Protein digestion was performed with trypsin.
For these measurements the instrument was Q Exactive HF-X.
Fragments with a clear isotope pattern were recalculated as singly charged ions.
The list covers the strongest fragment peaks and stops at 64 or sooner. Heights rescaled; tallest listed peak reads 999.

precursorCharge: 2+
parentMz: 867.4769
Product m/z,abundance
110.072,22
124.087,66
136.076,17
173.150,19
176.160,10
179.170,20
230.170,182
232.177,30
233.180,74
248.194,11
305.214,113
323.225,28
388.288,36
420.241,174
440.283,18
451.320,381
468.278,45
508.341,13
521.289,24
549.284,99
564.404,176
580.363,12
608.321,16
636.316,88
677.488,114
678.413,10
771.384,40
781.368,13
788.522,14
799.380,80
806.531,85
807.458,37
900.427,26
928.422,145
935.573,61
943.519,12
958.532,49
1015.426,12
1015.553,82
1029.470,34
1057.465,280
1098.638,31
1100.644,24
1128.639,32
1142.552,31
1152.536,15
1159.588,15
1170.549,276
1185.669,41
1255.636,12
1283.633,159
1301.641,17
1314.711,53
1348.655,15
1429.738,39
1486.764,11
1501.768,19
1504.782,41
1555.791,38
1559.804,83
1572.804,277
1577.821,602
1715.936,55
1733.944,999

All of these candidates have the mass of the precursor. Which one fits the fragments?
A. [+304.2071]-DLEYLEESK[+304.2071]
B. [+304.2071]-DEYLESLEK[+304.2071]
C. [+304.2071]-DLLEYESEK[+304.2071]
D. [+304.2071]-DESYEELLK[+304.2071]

Answer: D

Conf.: 99%
Peaks accounted for:
| m/z | ion |
|---|---|
| 136.076 | imm Y |
| 305.214 | whole tag |
| 420.241 | b(1) |
| 451.320 | y(1) |
| 521.289 | a(2) |
| 549.284 | b(2) |
| 564.404 | y(2) |
| 608.321 | a(3) |
| 636.316 | b(3) |
| 677.488 | y(3) |
| 771.384 | a(4) |
| 781.368 | b(4)-H2O |
| 788.522 | y(4)-H2O |
| 799.380 | b(4) |
| 806.531 | y(4) |
| 900.427 | a(5) |
| 928.422 | b(5) |
| 935.573 | y(5) |
| 1029.470 | a(6) |
| 1057.465 | b(6) |
| 1098.638 | y(6) |
| 1142.552 | a(7) |
| 1152.536 | b(7)-H2O |
| 1170.549 | b(7) |
| 1185.669 | y(7) |
| 1255.636 | a(8) |
| 1283.633 | b(8) |
| 1314.711 | y(8) |
| 1733.944 | parent |